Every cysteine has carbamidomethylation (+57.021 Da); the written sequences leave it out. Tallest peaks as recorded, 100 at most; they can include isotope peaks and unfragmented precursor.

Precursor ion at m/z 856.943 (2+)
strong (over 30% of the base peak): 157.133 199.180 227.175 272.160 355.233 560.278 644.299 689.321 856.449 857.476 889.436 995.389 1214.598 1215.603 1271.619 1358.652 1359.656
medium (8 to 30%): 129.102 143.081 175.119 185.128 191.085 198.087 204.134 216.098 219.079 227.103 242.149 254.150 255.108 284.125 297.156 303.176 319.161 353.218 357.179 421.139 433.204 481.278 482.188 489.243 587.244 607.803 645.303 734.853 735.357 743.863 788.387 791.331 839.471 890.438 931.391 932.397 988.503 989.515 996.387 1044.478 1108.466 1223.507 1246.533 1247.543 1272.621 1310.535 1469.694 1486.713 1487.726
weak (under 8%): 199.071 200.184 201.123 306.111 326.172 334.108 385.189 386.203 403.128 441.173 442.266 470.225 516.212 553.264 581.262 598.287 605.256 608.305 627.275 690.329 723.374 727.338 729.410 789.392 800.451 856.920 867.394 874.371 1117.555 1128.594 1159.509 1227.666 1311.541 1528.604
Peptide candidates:
#1 LIQSGPEVTVEAGEQR	99%
Chemical formula: C72H121N21O27; Monoisotopic mass: 1711.8741 Da; Observed mass: 1711.871 Da
Peak identities: 175.119 y1 | 303.176 y2 | 489.243 y4 | 560.278 y5 | 689.321 y6 | 788.387 y7 | 889.436 y8 | 988.503 y9 | 1117.555 y10 | 1214.598 y11 | 607.803 y11²⁺ | 1271.619 y12 | 1358.652 y13 | 1486.713 y14 | 743.863 y14²⁺ | 227.175 b2 | 355.233 b3 | 442.266 b4 | 1469.694 y14-NH3 | 734.853 y14-H2O²⁺ | 481.278 b5-H2O | 199.180 a2 | 198.087 QS-H2O internal | 201.123 VT internal | 216.098 QS internal | 227.103 PE internal | 242.149 IQ internal | 284.125 GPE internal | 326.172 PEV internal | 357.179 VEAG internal | 386.203 IQSG internal | 200.184 a2+i | 608.305 y11²⁺+i | 690.329 y6+i | 735.357 y14-H2O²⁺+i | 789.392 y7+i | 890.438 y8+i | 989.515 y9+i | 1215.603 y11+i | 1272.621 y12+i | 1359.656 y13+i | 1487.726 y14+i
Probable second peptide in the scan: AISMSDLGM(ox)M(ox)PNNDGK, charge 2, m/z 856.87; its peaks: 185.128 b2 | 204.134 y2 | 272.160 b3 | 319.161 y3 | 433.204 y4 | 605.256 b6 | 644.299 y6 | 791.331 y7 | 995.389 y9 | 1223.507 y11 | 1310.535 y12 | 1528.604 y14

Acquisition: Stable isotope probing with 13C-bicarbonate combined with metaproteomics was used to follow carbon transfer from the cyanobacterium Candidatus Phormidium alkaliphilum to heterotrophic members of an alkaliphilic soda-lake consortium. Cultures from a stirred photobioreactor received 2% 13C bicarbonate under a 16:8 h light:dark cycle. Samples were taken initially and at the end of each day and night over two days. Sample conditions: organism: cyanobacterial consortium (Candidatus Phormidium alkaliphilum with heterotrophic bacteria); material: cell pellet; treatment: 13C-bicarbonate (2% 13C); setting: stirred photobioreactor, 16:8 h light:dark. Digestion: trypsin. Mass spectrometer: Q Exactive. Fragmentation method: HCD.